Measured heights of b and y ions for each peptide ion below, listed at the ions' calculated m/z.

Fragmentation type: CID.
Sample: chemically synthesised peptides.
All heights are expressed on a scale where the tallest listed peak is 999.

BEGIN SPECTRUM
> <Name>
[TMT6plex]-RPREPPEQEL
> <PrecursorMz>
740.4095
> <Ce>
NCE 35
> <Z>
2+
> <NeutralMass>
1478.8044
mz|Height|Annotation
386.271|214|b1
481.790|36|b6++
546.312|624|b7++
610.341|161|b8++
615.298|54|y5
639.425|535|b3
674.862|856|b9++
712.351|999|y6
768.468|143|b4
1091.616|18|b7
1094.548|357|y9
END SPECTRUM

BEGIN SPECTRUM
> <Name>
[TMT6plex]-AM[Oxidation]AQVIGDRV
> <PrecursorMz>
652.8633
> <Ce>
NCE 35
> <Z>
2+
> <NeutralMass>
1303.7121
mz|Height|Annotation
274.187|977|y2
301.207|178|b1
389.214|22|y3
429.246|89|y8++
446.236|178|y4
448.243|89|b2
519.280|44|b3
559.320|155|y5
594.324|710|b9++
647.338|22|b4
658.388|44|y6
746.407|377|b5
786.447|89|y7
857.484|178|y8
859.491|444|b6
916.512|44|b7
1004.519|155|y9
1031.539|999|b8
END SPECTRUM

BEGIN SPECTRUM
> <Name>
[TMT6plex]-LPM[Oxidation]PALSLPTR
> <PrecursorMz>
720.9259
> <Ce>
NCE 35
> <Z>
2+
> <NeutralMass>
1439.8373
mz|Height|Annotation
343.254|782|b1
343.713|43|y6++
373.219|43|y3
427.758|14|y8++
440.307|29|b2
486.303|29|y4
501.276|29|y9++
549.802|130|y10++
573.336|58|y5
587.342|72|b3
684.395|43|b4
686.420|43|y6
755.432|14|b5
757.457|29|y7
854.509|304|y8
868.516|14|b6
955.548|29|b7
1001.545|29|y9
1068.632|116|b8
1098.598|999|y10
1266.733|14|b10
END SPECTRUM

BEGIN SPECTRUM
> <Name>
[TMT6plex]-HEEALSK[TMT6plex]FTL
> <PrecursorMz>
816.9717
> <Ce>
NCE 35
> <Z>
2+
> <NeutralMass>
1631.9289
mz|Height|Annotation
367.229|230|b1
469.300|20|y6++
496.272|260|b2
569.339|10|y8++
625.314|360|b3
627.366|639|b7++
696.351|290|b4
700.901|909|b8++
737.476|320|y4
751.424|999|b9++
809.435|300|b5
824.508|230|y5
896.468|90|b6
937.592|180|y6
1008.629|330|y7
1137.672|350|y8
1266.714|360|y9
END SPECTRUM

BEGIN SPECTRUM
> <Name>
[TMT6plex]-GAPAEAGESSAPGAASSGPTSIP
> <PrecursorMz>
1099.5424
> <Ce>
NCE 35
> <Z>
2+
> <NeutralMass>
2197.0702
mz|Height|Annotation
358.229|10|b2
514.287|30|y5
526.319|30|b4
655.361|40|b5
726.398|120|b6
745.373|30|y8
783.420|30|b7
816.410|30|y9
912.462|90|b8
944.468|30|y11
999.494|80|b9
1041.521|480|y12
1086.526|40|b10
1112.558|20|y13
1157.564|999|b11
1199.590|20|y14
1286.622|20|y15
1311.638|20|b13
1382.675|140|b14
1453.712|150|b15
1472.686|10|y17
1540.744|60|b16
1627.776|60|b17
1684.798|50|b18
1969.930|10|b21
END SPECTRUM